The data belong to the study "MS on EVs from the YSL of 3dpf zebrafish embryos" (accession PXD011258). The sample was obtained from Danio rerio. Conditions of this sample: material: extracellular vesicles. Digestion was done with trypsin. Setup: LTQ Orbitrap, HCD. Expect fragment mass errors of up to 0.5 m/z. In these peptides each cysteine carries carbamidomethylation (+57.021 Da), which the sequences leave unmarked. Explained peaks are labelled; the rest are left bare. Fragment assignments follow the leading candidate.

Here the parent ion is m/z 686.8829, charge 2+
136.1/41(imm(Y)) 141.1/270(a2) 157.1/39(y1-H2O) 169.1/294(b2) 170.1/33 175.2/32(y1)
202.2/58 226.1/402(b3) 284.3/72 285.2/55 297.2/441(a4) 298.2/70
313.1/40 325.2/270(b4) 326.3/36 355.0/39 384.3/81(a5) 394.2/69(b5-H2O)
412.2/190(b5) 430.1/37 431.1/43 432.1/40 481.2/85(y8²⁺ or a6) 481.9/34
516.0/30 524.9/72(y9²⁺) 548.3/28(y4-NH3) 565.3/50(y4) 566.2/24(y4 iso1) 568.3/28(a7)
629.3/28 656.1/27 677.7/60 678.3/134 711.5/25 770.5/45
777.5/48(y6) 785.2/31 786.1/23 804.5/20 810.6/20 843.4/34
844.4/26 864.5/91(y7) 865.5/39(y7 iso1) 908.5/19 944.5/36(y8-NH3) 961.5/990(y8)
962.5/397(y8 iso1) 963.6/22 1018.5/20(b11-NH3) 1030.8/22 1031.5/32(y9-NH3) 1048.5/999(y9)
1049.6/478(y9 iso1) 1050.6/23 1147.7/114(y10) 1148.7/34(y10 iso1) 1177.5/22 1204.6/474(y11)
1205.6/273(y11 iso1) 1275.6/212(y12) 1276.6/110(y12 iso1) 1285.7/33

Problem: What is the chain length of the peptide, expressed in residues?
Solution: Residues: 13.

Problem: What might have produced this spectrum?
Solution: PAGVSPSVLNLYR - 0.99

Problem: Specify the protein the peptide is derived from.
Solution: Vitellogenin 2 (vtg2, Q1MTC4), residues 122 to 134.

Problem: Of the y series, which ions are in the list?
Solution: y1, y4, y6, y7, y8, y9, y10, y11 and y12.

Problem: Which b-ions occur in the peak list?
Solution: b2, b3, b4 and b5.

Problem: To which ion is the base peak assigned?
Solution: m/z 1048.5 is identified as y9, representing the last 9 residues (SPSVLNLYR), charge 1+.